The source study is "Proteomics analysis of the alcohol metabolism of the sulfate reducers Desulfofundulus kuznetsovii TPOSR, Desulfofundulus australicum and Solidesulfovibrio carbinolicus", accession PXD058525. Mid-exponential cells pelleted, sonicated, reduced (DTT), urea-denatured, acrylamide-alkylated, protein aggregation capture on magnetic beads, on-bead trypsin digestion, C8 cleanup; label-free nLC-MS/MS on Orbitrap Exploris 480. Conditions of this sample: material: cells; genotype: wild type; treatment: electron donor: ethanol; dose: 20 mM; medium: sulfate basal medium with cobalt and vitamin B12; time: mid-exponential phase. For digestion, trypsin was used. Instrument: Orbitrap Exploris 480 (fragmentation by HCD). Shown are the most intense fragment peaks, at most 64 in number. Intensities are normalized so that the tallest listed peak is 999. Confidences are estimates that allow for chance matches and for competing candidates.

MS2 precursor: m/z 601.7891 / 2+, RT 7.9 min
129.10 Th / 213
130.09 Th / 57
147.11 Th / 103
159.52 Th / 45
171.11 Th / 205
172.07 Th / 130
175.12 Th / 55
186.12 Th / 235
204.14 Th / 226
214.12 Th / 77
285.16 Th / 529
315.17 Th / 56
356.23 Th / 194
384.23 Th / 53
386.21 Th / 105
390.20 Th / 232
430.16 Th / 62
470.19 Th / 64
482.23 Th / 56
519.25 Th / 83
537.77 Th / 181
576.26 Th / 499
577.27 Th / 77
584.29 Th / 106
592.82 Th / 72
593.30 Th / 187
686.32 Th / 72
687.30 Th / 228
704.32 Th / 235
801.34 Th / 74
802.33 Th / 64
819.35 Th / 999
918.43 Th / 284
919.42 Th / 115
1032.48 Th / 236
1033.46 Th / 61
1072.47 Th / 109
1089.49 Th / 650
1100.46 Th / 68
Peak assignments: 819.35 -> y8, 1089.49 -> y11, 285.16 -> b3, 576.26 -> y6, 918.43 -> y9, 1032.48 -> y10, 704.32 -> y7, 186.12 -> y2-H2O, 390.20 -> y4, 687.30 -> y7-NH3, 204.14 -> y2, 129.10 -> y1-H2O, 171.11 -> b2, 356.23 -> a4, 172.07 -> internal-GN, 1072.47 -> y11-NH3, 147.11 -> y1, 519.25 -> y5, 214.12 -> internal-NV, 801.34 -> y8-H2O, 686.32 -> y7-H2O, 802.33 -> y8-NH3, 430.16 -> internal-DQGE, 130.09 -> y1-NH3, 315.17 -> y3-H2O, 482.23 -> b5-NH3, 384.23 -> b4
Putative IDs:
1) IGNVDQGEGEGK | 99%
PTMs: none
Formula: C48H79N15O21
Precursor error: +5.1 ppm
Share of listed intensity explained: 84%
Backbone bonds with an ion: 10 of 11
From protein: DNA polymerase III subunit alpha (C3Y92_14240, A0A4P6I372)